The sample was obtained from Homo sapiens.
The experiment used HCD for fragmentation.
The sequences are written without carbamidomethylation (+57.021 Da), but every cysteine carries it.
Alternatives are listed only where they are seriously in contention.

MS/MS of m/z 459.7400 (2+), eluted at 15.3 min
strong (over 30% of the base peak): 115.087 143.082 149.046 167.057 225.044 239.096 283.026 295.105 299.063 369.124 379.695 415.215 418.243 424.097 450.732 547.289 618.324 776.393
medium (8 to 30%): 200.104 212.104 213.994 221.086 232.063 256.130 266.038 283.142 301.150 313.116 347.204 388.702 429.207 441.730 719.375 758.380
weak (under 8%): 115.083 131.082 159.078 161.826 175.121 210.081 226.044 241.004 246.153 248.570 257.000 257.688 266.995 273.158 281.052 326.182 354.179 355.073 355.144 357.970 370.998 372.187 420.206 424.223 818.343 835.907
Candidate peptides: {"AAGTAEATAR": "99%"}
Modifications: none | Molecular formula: C36H63N13O15 | Calculated monoisotopic mass: 917.4567 Da | Mass error: +9.6 ppm | Intensity explained: 47% | Bonds covered: 9 of 9 | Protein: Basal cell adhesion molecule (BCAM, P50895) | Location: 131-140 | Taxon: Homo sapiens | Residues the ladder does not order: none
Identified fragments:
- y1, 175.121
- y2, 246.153
- y3, 347.204
- y4, 418.243
- y5, 547.289
- y6, 618.324
- y7, 719.375
- y8, 776.393
- y8²⁺, 388.702
- y9²⁺, 424.223
- b2, 143.082
- b3, 200.104
- b4, 301.150
- b5, 372.187
- y8-H2O, 758.380
- y8-H2O²⁺, 379.695
- y9-H2O²⁺, 415.215
- b4-H2O, 283.142
- b5-H2O, 354.179
- a2, 115.087
- a4, 273.158
- parent-H2O²⁺, 450.732
- int GT-CO, 131.082
- int GT, 159.078